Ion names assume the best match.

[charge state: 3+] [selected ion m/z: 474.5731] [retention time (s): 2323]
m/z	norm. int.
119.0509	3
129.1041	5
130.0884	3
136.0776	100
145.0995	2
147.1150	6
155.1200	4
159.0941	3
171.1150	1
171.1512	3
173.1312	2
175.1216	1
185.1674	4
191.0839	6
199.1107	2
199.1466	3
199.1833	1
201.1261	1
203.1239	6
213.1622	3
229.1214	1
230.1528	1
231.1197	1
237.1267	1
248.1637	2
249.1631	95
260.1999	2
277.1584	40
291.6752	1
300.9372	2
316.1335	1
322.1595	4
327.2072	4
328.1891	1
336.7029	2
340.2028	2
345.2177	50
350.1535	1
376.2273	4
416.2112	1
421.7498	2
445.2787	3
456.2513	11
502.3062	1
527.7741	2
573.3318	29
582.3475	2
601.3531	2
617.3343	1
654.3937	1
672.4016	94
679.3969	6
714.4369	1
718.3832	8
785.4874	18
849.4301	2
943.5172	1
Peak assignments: {"129.1041": "y1-18", "130.0884": "y1-17", "136.0776": "Imm-Y", "147.1150": "y1", "159.0941": "Imm-W", "260.1999": "y2", "291.6752": "y5^2", "322.1595": "a2", "340.2028": "y6^2", "350.1535": "b2", "445.2787": "y4", "527.7741": "y9-18^2", "582.3475": "y5", "679.3969": "y6", "943.5172": "y8"}
Candidate: YWETYPHGQLK
P(correct): 99%
Other possibilities: none
Formula: C68H92N16O18 | Monoisotopic mass: 1420.6776 Da | Precursor mass error: +14.0 ppm | Share of listed intensity explained: 25% | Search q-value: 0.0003 | Observed mass: 1420.697 Da | Stretches of unproven order: Y1-W2, T4-Y5, G8-Q9

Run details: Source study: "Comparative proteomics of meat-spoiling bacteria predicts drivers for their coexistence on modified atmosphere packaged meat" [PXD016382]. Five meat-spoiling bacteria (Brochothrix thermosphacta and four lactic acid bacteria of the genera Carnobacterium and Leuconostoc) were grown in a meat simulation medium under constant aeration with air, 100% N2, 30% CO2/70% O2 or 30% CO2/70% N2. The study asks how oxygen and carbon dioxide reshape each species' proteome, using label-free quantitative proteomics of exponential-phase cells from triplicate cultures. Recorded for this sample: material: bacterial cells; medium: meat simulation medium; time: exponential growth phase. The enzyme used for digestion was trypsin. MS/MS on Q Exactive HF-X, fragmentation by HCD.